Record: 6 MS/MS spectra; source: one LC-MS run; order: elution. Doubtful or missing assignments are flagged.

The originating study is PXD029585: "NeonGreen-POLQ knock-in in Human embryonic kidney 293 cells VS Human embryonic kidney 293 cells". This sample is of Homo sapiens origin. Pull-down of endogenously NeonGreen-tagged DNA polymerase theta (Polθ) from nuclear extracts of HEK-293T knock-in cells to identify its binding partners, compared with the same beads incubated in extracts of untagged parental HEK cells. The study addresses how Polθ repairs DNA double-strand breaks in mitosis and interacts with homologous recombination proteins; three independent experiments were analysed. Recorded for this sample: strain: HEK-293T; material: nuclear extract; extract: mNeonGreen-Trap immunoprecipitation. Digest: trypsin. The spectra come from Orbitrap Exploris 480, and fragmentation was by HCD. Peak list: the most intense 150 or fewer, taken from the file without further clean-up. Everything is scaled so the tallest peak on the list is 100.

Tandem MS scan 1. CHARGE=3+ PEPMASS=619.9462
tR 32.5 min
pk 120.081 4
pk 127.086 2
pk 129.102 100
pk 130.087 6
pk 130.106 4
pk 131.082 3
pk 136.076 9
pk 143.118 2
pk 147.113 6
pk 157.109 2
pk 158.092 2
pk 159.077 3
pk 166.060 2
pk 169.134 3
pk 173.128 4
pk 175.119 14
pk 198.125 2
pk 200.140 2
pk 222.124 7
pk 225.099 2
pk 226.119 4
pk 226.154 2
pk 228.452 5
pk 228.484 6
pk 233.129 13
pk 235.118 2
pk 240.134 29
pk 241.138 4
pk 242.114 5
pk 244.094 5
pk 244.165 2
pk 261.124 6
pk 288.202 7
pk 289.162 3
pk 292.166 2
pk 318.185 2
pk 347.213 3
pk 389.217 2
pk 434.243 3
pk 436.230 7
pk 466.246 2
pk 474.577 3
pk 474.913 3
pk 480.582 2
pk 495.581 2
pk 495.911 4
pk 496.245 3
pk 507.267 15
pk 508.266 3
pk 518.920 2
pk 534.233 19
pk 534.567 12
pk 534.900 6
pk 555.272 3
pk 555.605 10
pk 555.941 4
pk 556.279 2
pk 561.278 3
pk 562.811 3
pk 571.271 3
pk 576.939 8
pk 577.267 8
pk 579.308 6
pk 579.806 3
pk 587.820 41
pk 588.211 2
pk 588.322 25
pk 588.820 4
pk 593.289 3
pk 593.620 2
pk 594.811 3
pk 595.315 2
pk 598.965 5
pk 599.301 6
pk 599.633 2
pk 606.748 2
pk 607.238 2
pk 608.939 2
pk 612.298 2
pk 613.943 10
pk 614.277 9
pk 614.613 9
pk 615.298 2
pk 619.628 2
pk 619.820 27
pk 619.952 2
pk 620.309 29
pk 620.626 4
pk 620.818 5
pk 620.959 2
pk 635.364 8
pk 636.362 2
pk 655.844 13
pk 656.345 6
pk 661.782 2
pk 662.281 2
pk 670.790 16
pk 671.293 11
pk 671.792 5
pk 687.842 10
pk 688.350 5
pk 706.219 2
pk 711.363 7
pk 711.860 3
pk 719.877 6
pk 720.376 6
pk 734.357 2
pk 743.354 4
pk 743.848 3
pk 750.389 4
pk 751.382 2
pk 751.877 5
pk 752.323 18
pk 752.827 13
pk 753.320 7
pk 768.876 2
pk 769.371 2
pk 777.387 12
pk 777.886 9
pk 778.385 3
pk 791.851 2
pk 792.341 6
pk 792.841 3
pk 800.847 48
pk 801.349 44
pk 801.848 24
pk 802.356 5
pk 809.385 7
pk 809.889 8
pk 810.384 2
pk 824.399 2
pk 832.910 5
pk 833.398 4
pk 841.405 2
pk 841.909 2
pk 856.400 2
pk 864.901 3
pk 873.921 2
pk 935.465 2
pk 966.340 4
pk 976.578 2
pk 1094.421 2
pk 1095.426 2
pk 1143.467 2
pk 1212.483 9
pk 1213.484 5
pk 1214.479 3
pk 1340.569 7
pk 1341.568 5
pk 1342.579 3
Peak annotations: no ion series assigned
Peptide: no confident match
Neutral mass: 1856.817 Da

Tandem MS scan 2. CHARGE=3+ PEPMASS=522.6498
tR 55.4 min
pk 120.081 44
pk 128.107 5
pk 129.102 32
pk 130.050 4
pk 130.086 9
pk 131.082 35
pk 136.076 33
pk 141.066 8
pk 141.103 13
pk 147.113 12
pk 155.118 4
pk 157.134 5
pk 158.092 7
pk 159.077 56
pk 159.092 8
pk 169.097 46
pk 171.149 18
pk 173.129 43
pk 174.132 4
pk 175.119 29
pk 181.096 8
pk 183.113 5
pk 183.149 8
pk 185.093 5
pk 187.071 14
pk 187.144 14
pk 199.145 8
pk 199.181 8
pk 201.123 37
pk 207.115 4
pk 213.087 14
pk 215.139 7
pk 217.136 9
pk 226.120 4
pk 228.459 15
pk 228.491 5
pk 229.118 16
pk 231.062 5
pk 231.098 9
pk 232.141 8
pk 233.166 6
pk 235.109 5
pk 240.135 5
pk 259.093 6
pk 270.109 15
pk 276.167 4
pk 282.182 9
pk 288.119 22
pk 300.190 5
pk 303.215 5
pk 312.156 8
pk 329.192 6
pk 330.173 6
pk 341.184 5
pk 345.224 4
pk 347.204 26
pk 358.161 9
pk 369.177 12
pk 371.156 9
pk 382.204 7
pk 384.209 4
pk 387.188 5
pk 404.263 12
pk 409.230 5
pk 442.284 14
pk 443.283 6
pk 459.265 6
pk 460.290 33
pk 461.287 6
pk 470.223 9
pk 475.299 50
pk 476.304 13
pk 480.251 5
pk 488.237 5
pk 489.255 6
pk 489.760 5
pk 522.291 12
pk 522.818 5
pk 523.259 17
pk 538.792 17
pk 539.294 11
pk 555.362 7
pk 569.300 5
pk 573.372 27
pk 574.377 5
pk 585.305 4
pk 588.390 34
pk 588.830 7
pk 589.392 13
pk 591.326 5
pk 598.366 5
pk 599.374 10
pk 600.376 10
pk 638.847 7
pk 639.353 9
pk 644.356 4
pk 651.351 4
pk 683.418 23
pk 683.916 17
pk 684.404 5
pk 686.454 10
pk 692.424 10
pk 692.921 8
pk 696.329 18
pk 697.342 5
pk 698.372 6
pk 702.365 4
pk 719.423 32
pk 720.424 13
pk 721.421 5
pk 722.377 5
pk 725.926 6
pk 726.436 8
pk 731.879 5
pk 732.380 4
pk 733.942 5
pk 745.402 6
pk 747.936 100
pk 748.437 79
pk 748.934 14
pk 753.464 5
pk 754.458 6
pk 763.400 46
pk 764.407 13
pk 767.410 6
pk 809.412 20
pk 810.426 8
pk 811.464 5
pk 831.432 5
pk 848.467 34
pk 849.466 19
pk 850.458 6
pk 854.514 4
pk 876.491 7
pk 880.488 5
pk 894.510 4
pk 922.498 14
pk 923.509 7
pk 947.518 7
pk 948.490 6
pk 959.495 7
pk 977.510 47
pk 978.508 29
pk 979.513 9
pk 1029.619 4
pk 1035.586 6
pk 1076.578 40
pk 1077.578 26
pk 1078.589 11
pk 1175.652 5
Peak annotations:
m/z 175.119: y1
m/z 276.167: y2
m/z 347.204: y3
m/z 460.290: y4
m/z 573.372: y5
m/z 686.454: y6
m/z 683.418: y12++
m/z 733.942: y13++
m/z 201.123: b2
m/z 767.410: b7
m/z 384.209: b7++
m/z 880.488: b8
m/z 158.092: y1-NH3
m/z 329.192: y3-H2O
m/z 330.173: y3-NH3
m/z 555.362: y5-H2O
m/z 183.113: b2-H2O
m/z 173.129: a2
m/z 174.132: a2 13C
m/z 574.377: y5 13C
m/z 683.916: y12++ 13C
Peptide: VTPTRT[-18.0106]EIIILATR
Match probability: 0.30
Could also be: VTPT[-18.0106]RTEIIILATR, 0.30; VTPTRTE[-18.0106]IIILATR, 0.25
The site of the modification is ambiguous.
Neutral mass: 1564.928 Da

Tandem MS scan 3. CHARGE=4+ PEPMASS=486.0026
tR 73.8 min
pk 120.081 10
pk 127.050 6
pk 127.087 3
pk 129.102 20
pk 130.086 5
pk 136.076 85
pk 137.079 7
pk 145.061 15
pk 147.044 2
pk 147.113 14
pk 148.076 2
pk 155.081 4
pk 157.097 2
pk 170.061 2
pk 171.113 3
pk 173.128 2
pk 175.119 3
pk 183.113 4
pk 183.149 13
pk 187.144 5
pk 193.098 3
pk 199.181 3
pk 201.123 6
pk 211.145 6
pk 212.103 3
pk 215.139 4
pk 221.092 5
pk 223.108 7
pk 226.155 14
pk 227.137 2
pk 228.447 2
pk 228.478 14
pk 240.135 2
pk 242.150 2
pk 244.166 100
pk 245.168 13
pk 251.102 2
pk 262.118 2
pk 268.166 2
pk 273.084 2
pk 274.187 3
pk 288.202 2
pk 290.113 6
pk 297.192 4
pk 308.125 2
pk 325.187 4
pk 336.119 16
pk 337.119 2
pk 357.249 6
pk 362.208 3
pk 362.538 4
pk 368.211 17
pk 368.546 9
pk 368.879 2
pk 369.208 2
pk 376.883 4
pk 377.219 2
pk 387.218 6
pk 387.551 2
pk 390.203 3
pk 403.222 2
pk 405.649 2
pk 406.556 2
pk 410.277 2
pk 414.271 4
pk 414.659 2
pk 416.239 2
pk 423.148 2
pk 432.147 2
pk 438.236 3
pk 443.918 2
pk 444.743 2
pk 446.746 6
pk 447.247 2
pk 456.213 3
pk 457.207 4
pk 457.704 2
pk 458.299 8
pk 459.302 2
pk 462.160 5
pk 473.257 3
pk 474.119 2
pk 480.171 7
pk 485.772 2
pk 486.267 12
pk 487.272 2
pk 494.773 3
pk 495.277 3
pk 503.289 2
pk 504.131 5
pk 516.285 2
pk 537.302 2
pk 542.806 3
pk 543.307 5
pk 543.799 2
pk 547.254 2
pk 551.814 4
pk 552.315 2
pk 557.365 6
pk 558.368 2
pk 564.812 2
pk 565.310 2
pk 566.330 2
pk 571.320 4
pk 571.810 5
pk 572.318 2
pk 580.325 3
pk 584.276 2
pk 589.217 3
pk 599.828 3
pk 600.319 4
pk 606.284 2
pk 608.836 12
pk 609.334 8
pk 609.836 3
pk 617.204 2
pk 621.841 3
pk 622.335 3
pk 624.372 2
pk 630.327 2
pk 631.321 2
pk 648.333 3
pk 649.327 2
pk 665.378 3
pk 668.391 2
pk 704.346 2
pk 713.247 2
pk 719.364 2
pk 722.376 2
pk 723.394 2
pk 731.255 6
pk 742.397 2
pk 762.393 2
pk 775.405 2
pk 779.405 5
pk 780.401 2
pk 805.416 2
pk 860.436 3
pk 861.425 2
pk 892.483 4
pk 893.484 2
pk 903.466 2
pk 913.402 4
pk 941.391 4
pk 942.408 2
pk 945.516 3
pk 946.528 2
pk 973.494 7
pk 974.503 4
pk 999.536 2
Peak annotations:
m/z 147.113: y1
m/z 244.166: y2
m/z 357.249: y3
m/z 458.299: y4
m/z 557.365: y5
m/z 145.061: b2
m/z 308.125: b3
m/z 504.131: b5
m/z 731.255: b8
m/z 941.391: b10
m/z 129.102: y1-H2O
m/z 130.086: y1-NH3
m/z 226.155: y2-H2O
m/z 227.137: y2-NH3
m/z 668.391: y6-NH3
m/z 127.050: b2-H2O
m/z 290.113: b3-H2O
m/z 713.247: b8-H2O
m/z 913.402: a10
m/z 127.087: internal GP-CO
m/z 155.081: internal GP
m/z 171.113: internal LG
m/z 173.128: internal VT-CO
m/z 183.113: internal VT-H2O
m/z 183.149: internal PI-CO
m/z 187.144: internal IT-CO
m/z 193.098: internal YG-CO
m/z 201.123: internal VT
m/z 211.145: internal PI
m/z 212.103: internal GGP
m/z 215.139: internal IT
m/z 221.092: internal YG
m/z 223.108: internal SY-CO
m/z 251.102: internal SY
m/z 268.166: internal GPI
m/z 325.187: internal LGGP
m/z 136.076: imm. Y
m/z 137.079: imm. Y 13C
m/z 245.168: y2 13C
m/z 459.302: y4 13C
m/z 558.368: y5 13C
Peptide: GSYGDLGGPIITTQVTIPK, carrying an aluminium ion in place of three protons (+23.958 Da) at an undetermined site
Match probability: 0.90
Could also be: none close
Neutral mass: 1939.981 Da

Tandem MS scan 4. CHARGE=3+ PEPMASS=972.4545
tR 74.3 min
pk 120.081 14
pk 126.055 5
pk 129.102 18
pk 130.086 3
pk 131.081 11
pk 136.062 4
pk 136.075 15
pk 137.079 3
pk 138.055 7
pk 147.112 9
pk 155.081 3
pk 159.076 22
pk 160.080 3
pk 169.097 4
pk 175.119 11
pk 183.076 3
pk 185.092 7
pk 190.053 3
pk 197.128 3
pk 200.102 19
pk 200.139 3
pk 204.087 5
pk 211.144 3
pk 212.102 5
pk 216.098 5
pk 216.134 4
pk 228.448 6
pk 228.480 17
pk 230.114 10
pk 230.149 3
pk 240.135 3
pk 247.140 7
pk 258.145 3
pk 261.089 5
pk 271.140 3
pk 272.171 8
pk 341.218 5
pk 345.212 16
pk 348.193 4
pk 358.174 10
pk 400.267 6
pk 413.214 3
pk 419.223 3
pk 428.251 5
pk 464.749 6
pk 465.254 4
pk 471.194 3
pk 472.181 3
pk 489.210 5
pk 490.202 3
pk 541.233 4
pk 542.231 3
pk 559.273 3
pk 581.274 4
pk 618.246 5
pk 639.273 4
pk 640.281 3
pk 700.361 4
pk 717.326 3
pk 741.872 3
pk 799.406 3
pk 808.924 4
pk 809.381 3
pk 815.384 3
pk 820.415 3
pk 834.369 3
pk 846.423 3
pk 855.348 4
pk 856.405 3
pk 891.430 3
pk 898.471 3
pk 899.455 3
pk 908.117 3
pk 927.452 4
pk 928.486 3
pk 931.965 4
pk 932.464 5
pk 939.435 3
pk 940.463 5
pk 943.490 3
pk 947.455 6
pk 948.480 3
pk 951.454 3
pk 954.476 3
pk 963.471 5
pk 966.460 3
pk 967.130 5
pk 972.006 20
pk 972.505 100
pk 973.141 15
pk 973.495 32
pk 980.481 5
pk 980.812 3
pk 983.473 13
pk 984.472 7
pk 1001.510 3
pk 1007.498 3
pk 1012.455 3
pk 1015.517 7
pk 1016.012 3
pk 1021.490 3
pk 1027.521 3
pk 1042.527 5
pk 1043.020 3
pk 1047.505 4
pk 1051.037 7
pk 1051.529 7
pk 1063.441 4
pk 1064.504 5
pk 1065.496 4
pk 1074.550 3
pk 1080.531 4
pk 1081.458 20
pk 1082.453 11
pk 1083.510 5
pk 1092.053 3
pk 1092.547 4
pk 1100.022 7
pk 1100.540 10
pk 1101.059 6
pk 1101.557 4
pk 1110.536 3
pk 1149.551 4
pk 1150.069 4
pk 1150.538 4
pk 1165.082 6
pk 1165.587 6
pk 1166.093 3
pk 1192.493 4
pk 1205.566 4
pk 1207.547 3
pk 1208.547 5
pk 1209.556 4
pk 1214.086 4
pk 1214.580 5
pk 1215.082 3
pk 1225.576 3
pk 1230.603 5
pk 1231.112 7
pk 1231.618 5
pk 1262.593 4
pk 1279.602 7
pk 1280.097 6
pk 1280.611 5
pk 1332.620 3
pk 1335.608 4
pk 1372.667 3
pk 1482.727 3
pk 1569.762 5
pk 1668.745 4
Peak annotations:
m/z 147.112: y1
m/z 345.212: y3
m/z 855.348: y7
m/z 1081.458: y9
m/z 541.233: y9++
m/z 834.369: y14++
m/z 947.455: y16++
m/z 1064.504: y18++
m/z 1100.022: y19++
m/z 1149.551: y20++
m/z 1214.086: y21++
m/z 1279.602: y22++
m/z 159.076: b2
m/z 230.114: b3
m/z 358.174: b4
m/z 489.210: b5
m/z 618.246: b6
m/z 717.326: b7
m/z 129.102: y1-H2O
m/z 130.086: y1-NH3
m/z 230.149: y2-H2O
m/z 428.251: y4-H3PO4
m/z 983.473: y9-H3PO4
m/z 1063.441: y9-H2O
m/z 1192.493: y10-NH3
m/z 1225.576: y11-H3PO4
m/z 1482.727: y13-H3PO4
m/z 741.872: y13-H3PO4++
m/z 1569.762: y14-H3PO4
m/z 898.471: y16-H3PO4++
m/z 1012.455: y17-NH3++
m/z 1015.517: y18-H3PO4++
m/z 1051.037: y19-H3PO4++
m/z 1165.082: y21-H3PO4++
m/z 1205.566: y21-NH3++
m/z 212.102: b3-H2O
m/z 471.194: b5-H2O
m/z 472.181: b5-NH3
m/z 1230.603: b12-H2O
m/z 131.081: a2
m/z 966.460: precursor-H2O+++
m/z 200.102: internal AQ
m/z 216.098: internal SQ
m/z 216.134: internal SK
m/z 240.135: internal KE-H2O
m/z 258.145: internal KE
m/z 261.089: internal ME
m/z 271.140: internal AAQ
m/z 348.193: internal SFL
m/z 120.081: imm. F
m/z 160.080: b2 13C
m/z 984.472: y9-H3PO4 13C
m/z 1016.012: y18-H3PO4++ 13C
m/z 1082.453: y9 13C
m/z 1165.587: y21-H3PO4++ 13C
m/z 1166.093: y21-H3PO4++ 13C2
m/z 1214.580: y21++ 13C
m/z 1215.082: y21++ 13C2
m/z 1280.097: y22++ 13C
Peptide: SAAQMEVASFLLSKENQPENSQT[+79.9663]PTK
Match probability: 0.90
Could also be: SAAQMEVASFLLSKENQPENS[+79.9663]QTPTK, 0.10
The site of the modification is ambiguous.
Monoisotopic mass: 2914.3420 Da | Neutral mass: 2914.342 Da

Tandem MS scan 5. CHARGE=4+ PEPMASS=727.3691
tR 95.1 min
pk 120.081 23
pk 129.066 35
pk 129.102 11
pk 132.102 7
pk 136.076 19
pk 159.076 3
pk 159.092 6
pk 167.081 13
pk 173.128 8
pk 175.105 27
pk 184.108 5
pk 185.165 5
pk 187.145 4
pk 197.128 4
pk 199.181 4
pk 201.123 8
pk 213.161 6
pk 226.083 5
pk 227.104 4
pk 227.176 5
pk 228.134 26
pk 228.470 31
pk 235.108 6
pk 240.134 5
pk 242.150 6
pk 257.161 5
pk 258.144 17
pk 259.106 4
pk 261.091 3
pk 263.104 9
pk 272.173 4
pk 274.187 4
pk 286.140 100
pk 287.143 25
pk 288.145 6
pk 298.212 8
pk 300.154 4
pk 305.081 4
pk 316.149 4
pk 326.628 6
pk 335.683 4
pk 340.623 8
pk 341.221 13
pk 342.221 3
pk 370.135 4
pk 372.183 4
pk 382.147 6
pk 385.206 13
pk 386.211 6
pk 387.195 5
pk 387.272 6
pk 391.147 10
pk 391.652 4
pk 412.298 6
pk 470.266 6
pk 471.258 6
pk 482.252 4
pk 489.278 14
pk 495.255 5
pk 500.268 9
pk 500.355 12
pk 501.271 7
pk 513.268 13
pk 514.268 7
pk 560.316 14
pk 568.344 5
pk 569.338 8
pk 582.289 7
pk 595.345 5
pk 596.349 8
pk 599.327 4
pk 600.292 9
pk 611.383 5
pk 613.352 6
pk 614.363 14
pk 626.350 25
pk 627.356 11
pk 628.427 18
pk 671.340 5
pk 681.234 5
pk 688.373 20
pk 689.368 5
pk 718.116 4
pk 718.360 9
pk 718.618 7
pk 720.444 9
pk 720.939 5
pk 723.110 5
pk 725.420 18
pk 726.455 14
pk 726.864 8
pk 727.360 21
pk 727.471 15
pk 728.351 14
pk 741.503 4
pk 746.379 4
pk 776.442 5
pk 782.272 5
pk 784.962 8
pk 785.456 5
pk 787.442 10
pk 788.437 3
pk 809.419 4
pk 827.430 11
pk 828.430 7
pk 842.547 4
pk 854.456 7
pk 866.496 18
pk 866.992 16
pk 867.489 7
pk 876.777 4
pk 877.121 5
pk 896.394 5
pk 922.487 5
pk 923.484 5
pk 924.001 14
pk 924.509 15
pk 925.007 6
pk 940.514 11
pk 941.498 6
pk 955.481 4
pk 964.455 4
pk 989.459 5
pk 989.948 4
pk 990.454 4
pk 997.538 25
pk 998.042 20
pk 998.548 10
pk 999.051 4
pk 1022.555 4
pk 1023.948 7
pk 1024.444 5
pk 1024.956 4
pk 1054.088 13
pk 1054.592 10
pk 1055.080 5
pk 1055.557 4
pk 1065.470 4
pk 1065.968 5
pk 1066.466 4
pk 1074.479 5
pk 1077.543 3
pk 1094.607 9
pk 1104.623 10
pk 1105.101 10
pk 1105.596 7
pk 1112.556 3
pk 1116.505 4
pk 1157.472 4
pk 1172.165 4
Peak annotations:
m/z 274.187: y2
m/z 387.272: y3
m/z 500.355: y4
m/z 741.503: y6
m/z 842.547: y7
m/z 720.444: y12++
m/z 784.962: y13++
m/z 866.496: y14++
m/z 924.001: y15++
m/z 997.538: y16++
m/z 1054.088: y17++
m/z 1104.623: y18++
m/z 257.161: y2-NH3
m/z 611.383: y5-NH3
m/z 776.442: y13-NH3++
m/z 681.234: b6-NH3
m/z 340.623: b6-H2O++
m/z 782.272: b7-NH3
m/z 391.147: b7-H2O++
m/z 1157.472: b10-NH3
m/z 1023.948: b17-NH3++
m/z 1074.479: b18-NH3++
m/z 120.081: imm. F
m/z 136.076: imm. Y
m/z 391.652: b7-H2O++ 13C
m/z 866.992: y14++ 13C
m/z 867.489: y14++ 13C2
m/z 924.509: y15++ 13C
m/z 925.007: y15++ 13C2
m/z 998.042: y16++ 13C
m/z 998.548: y16++ 13C2
m/z 999.051: y16++ 13C3
m/z 1024.444: b17-NH3++ 13C
m/z 1054.592: y17++ 13C
Peptide: QMEDGHTLFDYEVRLNDTIQLLVR picked at isotope +1
Match probability: 0.90
Could also be: none close
Monoisotopic mass: 2904.4440 Da | Neutral mass: 2905.447 Da (M+1 peak)

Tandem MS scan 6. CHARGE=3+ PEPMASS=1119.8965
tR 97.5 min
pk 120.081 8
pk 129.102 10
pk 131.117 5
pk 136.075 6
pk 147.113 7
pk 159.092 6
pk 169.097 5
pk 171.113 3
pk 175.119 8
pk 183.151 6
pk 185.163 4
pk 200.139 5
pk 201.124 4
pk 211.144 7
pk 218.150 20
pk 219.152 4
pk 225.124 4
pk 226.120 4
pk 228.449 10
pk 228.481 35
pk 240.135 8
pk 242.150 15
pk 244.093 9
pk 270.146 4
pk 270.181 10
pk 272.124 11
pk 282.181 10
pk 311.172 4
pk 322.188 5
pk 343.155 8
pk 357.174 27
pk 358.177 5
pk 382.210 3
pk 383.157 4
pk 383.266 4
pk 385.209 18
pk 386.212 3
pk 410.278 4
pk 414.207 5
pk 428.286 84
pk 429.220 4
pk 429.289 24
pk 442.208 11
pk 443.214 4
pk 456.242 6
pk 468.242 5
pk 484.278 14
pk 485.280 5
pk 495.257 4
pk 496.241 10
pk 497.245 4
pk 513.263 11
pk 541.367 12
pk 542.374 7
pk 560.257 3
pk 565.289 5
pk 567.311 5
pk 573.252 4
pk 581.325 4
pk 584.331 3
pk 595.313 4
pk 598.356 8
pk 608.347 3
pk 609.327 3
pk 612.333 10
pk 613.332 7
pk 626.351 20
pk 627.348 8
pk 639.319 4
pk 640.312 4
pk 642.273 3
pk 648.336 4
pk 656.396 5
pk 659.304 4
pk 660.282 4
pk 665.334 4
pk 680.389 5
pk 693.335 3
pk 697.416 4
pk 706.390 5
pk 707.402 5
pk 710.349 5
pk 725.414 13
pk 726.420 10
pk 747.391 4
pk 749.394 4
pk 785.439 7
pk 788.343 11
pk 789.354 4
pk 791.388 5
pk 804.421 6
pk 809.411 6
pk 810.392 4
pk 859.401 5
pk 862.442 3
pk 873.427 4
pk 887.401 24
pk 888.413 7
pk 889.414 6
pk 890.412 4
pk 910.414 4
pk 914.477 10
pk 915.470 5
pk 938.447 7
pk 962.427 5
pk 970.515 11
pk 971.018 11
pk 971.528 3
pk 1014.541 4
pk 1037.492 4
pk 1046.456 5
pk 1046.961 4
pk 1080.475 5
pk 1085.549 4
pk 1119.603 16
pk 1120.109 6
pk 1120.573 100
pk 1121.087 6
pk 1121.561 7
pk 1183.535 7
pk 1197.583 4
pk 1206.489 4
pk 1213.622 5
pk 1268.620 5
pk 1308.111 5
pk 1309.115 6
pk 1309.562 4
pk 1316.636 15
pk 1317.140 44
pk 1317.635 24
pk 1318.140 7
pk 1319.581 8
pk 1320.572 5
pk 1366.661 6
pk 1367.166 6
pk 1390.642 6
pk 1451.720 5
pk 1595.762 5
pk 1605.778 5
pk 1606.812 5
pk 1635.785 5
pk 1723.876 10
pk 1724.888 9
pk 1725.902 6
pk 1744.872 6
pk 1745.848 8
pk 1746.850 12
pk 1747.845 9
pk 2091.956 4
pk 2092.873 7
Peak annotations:
m/z 147.113: y1
m/z 218.150: y2
m/z 428.286: y4
m/z 541.367: y5
m/z 656.396: y6
m/z 785.439: y7
m/z 938.447: y8
m/z 1037.492: y9
m/z 1746.850: y17
m/z 1268.620: y26++
m/z 1317.140: y27++
m/z 1366.661: y28++
m/z 1451.720: y30++
m/z 242.150: b2
m/z 357.174: b3
m/z 456.242: b4
m/z 513.263: b5
m/z 626.351: b6
m/z 725.414: b7
m/z 129.102: y1-H2O
m/z 200.139: y2-H2O
m/z 201.124: y2-NH3
m/z 410.278: y4-H2O
m/z 1308.111: y27-H2O++
m/z 225.124: b2-NH3
m/z 495.257: b5-H2O
m/z 496.241: b5-NH3
m/z 608.347: b6-H2O
m/z 609.327: b6-NH3
m/z 707.402: b7-H2O
m/z 598.356: a6
m/z 240.135: internal PAA
m/z 270.181: internal VGL
m/z 272.124: internal DVG
m/z 282.181: internal PIA
m/z 311.172: internal PAAA
m/z 382.210: internal PAAAA
m/z 385.209: internal DVGL
m/z 442.208: internal PMGGV
m/z 573.252: internal PMGGVM
m/z 219.152: y2 13C
m/z 358.177: b3 13C
m/z 386.212: internal DVGL 13C
m/z 429.289: y4 13C
m/z 443.214: internal PMGGV 13C
m/z 497.245: b5-NH3 13C
m/z 542.374: y5 13C
m/z 627.348: b6 13C
m/z 726.420: b7 13C
m/z 1317.635: y27++ 13C
m/z 1318.140: y27++ 13C2
m/z 1367.166: y28++ 13C
m/z 1747.845: y17 13C
Peptide: IQDVGLVPMGGVMSGAVPAAAAQEAVEEDIPIAK with an aluminium ion in place of three protons (+23.958 Da) (unlocalised)
Match probability: 0.40
Could also be: none close
Neutral mass: 3356.668 Da